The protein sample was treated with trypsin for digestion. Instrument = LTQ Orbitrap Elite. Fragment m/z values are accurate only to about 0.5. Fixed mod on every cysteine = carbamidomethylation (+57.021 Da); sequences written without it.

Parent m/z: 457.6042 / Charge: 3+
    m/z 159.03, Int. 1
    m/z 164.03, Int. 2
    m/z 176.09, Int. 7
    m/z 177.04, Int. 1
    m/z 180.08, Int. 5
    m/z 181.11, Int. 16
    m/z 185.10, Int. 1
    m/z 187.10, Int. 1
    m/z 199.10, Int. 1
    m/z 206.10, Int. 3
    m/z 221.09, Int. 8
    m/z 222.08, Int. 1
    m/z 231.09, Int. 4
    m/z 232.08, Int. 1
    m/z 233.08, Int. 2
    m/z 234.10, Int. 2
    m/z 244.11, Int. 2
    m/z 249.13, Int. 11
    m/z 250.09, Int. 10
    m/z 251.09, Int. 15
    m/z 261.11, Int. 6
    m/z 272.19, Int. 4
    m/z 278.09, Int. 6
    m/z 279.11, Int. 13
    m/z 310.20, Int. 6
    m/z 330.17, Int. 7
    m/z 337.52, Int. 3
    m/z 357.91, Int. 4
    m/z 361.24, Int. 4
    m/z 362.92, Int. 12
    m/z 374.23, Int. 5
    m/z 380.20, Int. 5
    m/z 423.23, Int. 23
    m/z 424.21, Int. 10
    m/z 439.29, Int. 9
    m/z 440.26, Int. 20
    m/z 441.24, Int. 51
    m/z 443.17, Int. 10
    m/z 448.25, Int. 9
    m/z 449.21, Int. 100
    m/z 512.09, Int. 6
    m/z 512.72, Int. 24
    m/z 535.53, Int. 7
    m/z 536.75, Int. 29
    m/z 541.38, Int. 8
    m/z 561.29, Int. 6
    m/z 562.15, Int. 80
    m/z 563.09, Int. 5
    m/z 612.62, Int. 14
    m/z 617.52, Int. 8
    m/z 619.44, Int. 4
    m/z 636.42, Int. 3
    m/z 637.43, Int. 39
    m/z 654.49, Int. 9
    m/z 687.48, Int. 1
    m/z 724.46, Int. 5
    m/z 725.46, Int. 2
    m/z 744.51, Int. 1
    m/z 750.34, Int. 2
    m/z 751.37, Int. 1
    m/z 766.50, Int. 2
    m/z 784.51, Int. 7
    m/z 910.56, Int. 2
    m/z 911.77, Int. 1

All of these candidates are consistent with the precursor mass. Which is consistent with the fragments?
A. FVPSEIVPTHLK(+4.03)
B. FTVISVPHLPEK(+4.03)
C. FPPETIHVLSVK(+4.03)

The answer is FTVISVPHLPEK(+4.03), option B.

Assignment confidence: 99%
Fragment ions: y10++ at 562.15 | b8++ at 441.24 | y9++ at 512.72 | y11++ at 612.62 | y6++ at 362.92 | b2 at 249.13 | b4-H2O at 443.17 | a2 at 221.09 | b3-H2O at 330.17 | y6 at 724.46 | y6 M+1 at 725.46 | y8 at 910.56